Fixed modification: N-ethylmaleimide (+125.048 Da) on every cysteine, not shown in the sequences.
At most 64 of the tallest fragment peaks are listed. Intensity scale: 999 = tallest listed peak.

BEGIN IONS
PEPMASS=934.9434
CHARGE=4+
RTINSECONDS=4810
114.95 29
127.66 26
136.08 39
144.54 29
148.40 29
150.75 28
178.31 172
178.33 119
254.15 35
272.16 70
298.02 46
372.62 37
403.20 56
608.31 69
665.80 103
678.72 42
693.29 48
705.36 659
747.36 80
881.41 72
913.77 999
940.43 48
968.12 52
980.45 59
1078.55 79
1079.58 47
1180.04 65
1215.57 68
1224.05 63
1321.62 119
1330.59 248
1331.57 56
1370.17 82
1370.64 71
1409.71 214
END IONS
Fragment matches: [(136.08, "Imm-Y"), (254.15, "b3-H2O"), (272.16, "b3"), (403.20, "b4"), (608.31, "y11²⁺"), (705.36, "y13²⁺"), (747.36, "y7"), (881.41, "y25³⁺"), (913.77, "y26³⁺"), (968.12, "y27³⁺"), (980.45, "b9-H2O"), (1078.55, "y10"), (1180.04, "y22²⁺"), (1321.62, "y25²⁺"), (1409.71, "y13")]
Proposed peptide: LASMLFDGYPPVSPDSTHAEPDPPHFAIGGSEELR - very likely, 90%
Formula: C167H246N42O54S
Calculated monoisotopic mass: 3735.7515 Da
Error: -1.9 ppm
Explained intensity: 66%
Bonds covered: 10 of 34
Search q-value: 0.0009
Order not fixed by the main ion series: L1-S3, L5-G8, P11-S13, P14-D22, F26-I28, G29-R35

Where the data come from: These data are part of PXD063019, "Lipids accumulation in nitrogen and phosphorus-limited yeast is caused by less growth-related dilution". The study covers Yarrowia lipolytica and Rhodotorula toruloides. Recorded for this sample: strain: IFO0880; material: cells; method: label-free data-dependent acquisition, Orbitrap Fusion Lumos. The proteins underwent trypsin digestion. These are HCD spectra.